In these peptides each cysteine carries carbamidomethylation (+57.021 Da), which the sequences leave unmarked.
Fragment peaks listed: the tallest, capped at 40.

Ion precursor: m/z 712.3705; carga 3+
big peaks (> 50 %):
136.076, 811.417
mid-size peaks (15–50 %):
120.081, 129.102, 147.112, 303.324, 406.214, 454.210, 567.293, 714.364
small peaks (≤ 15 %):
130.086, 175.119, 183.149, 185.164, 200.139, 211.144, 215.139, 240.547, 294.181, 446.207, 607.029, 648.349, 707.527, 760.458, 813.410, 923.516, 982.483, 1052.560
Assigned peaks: immonium F at 120.081 | y1-18 at 129.102 | y1-17 at 130.086 | immonium Y at 136.076 | y1 at 147.112 | y2 at 294.181 | y6^2+ at 406.214 | y3 at 454.210 | y4 at 567.293 | y5 at 714.364 | b6 at 760.458 | y6 at 811.417 | b7 at 923.516 | y8 at 982.483 | b8 at 1052.560
Candidates, best first:
* KILLEYYETGNPFLCFK | 0.99
Calculated monoisotopic mass: 2134.0809 Da; Share of listed intensity explained: 79%; Cleavages seen: 10 of 16; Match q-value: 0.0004; From protein: Ribonucleoside-diphosphate reductase (NAMH_0403, B9L868); Precursor neutral mass: 2134.090 Da

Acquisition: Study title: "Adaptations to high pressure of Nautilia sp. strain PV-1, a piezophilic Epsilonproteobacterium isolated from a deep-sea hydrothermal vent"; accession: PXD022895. Sample organism: Nautilia sp. PV-1. Sample details: strain: PV-1; material: cells; genome: NZ_CP026530. Proteins were digested with trypsin. The mass spectrometer used for acquisition was Q Exactive HF.